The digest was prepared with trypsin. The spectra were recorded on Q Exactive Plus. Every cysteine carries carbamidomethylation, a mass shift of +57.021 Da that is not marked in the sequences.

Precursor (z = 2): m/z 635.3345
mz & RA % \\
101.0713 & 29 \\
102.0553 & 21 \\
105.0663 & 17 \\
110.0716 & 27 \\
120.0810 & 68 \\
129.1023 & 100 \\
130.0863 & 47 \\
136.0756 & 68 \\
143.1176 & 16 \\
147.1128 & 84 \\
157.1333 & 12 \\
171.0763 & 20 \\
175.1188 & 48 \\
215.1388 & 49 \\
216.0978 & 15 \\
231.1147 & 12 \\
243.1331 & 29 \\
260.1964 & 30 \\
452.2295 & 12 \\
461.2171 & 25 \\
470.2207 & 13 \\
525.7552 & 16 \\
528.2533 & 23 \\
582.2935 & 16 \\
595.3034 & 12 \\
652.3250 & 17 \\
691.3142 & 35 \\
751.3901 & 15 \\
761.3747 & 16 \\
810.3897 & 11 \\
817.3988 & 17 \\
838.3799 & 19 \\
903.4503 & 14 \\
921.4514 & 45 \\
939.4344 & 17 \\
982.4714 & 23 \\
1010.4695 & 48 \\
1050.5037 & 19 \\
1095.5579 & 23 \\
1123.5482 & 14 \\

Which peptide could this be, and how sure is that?
RGENAYFTALK (0.99)

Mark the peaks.
129.1023 y1-H2O, 147.1128 y1, 136.0756 immonium Y, 120.0810 immonium F, 1010.4695 b9, 130.0863 y1-NH3, 691.3142 b6, 260.1964 y2, 461.2171 b8-H2O(2+), 528.2533 b5, 1095.5579 y10-H2O, 982.4714 a9, 102.0553 immonium E, 838.3799 b7, 939.4344 b8, 1123.5482 b10, 470.2207 b8(2+), 810.3897 a7

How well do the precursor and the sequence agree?
Compared with the calculated m/z (635.3329), the error amounts to +2.4 ppm.

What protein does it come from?
Uncharacterized protein (PTTT1_LOCUS27118, A0A8J9S8M8), residues 48 to 58.

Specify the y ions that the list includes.
y1 and y2.

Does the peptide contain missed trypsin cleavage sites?
Yes, 1: after R1.